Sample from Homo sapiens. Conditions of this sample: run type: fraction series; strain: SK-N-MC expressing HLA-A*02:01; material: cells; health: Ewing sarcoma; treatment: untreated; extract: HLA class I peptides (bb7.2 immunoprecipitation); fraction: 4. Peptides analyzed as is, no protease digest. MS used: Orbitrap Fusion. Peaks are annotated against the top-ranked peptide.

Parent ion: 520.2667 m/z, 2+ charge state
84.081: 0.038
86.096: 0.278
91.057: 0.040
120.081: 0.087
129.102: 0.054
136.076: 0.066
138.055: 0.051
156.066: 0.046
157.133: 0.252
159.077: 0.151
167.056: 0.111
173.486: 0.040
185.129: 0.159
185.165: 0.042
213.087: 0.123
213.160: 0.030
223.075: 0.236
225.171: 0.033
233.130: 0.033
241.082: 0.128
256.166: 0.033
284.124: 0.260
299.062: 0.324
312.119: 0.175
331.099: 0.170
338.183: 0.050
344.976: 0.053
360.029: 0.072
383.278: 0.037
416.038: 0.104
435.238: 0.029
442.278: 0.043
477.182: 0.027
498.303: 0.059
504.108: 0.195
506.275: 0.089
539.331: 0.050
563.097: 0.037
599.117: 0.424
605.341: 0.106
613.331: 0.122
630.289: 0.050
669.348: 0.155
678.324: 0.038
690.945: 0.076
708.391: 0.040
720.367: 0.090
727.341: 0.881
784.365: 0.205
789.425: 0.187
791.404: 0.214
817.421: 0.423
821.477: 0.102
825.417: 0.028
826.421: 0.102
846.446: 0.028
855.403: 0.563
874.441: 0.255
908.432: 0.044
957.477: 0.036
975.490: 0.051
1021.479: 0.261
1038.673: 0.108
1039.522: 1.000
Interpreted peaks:
y3 +M(ox)RL	435.24
y4 +A	506.28
y6 +DY	784.37
y7 +A	855.40
b2 +AL	185.13
b3 +A	256.17
b8	908.43
y4-64	442.28
y5-64	605.34
y6-64	720.37
y7-64	791.40
a2	157.13
precursor	1039.52
imm(L/I)	86.10
imm(Y)	136.08
Likeliest peptide: ALADYAM(ox)RL
How sure: firm, 99%
Modified residues: oxidation on M7
Calculated mass: 1038.5168 Da
Explained intensity: 34%
Residues the ladder does not order: A1-L2, D4-Y5, M7-R8
Probable second peptide in the scan: RLLDDGFGM(ox), charge 2, m/z 520.25; its peaks: y2 223.08, b3 383.28, b4 498.30, b5 613.33, b7 817.42, b8 874.44